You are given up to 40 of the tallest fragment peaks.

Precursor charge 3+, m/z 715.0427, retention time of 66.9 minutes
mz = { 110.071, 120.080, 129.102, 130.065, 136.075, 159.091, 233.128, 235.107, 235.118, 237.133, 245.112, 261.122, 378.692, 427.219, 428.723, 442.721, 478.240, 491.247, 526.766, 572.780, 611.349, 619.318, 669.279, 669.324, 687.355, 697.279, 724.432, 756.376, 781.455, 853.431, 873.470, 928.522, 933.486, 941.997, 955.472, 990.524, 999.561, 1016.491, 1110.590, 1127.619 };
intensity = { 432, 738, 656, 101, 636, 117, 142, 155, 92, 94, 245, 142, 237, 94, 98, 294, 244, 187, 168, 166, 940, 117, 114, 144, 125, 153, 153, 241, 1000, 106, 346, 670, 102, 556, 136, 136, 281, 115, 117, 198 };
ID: YPHSRLFDQAFGLPRLPE [high]
Modified residues: none
Molecular formula: C100H147N27O26
Theoretical neutral mass: 2142.1011 Da
Precursor mass error: +2.4 ppm
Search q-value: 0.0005
Organism: Homo sapiens
Precursor neutral mass: 2142.106 Da
Residues the ladder does not order: S4-D8, P14-L16, P17-E18
Fragment matches: 781.46: y7 | 611.35: y5 | 120.08: imm. F | 928.52: y8 | 136.08: imm. Y | 942.00: y16^2 | 110.07: imm. H | 873.47: y15^2 | 442.72: b7-NH3^2 | 999.56: y9 | 245.11: y2 | 1127.62: y10 | 572.78: b9^2 | 724.43: y6 | 233.13: a2 | 261.12: b2 | 990.52: y17^2 | 1110.59: y10-NH3 | 1016.49: b8 | 933.49: y16-NH3^2 | 235.12: int(PH)

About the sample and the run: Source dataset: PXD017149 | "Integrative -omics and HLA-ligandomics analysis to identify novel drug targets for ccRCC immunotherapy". This sample is of Homo sapiens origin. Conditions of this sample: material: tumor tissue; clinical group: clear cell renal cell carcinoma; extract: HLA class II peptides (Tü39 and L243 immunoprecipitation). The workflow contained no protease digestion step. Mass spectrometer: LTQ Orbitrap. Fragmentation method: HCD.